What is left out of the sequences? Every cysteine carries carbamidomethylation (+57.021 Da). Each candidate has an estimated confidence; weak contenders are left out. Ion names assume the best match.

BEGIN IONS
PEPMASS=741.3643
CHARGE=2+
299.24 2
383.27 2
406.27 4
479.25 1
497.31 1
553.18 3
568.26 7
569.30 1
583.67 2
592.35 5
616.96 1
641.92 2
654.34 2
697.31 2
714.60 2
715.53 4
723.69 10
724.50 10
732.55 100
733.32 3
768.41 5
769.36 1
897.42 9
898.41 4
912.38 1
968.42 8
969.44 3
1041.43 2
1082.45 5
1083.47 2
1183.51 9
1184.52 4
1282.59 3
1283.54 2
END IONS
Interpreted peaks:
y4	406.27
y5 +F	553.18
y6 +T	654.34
y7 +N	768.41
y8 +E	897.42
y9 +A	968.42
y10 +N	1082.45
y11 +T	1183.51
y11(2+)	592.35
y12 +V	1282.59
y12(2+)	641.92
b3 +QAV	299.24
b4-17	383.27
b5-17	497.31
b6-17	568.26
b7-17	697.31
b9-17	912.38
prec-18(2+)	732.55
b6-17 13C	569.30
y7 13C	769.36
y8 13C	898.41
y9 13C	969.44
y10 13C	1083.47
y11 13C	1184.52
y12 13C	1283.54
Plausible peptides:
1. QAVTNAENTFSATK: confident, 99%
Chemical formula: C62H100N18O24; Calculated mass: 1480.7158 Da; Error: -1.2 ppm; Measured neutral mass: 1480.714 Da; Residues the ladder does not order: Q1-A2, S11-K14

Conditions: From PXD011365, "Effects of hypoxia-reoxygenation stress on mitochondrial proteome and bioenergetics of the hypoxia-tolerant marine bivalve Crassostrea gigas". The sample derives from Magallana gigas. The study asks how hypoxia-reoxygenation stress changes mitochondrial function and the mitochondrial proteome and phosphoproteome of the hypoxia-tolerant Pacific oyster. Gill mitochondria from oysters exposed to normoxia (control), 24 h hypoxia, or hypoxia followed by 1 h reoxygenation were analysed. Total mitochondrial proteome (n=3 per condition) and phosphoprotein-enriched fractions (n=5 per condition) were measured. Recorded for this sample: material: gill mitochondria; extract: phosphoprotein-enriched mitochondrial proteins. Digestion protease: trypsin. Fragment tolerance: 0.5 m/z.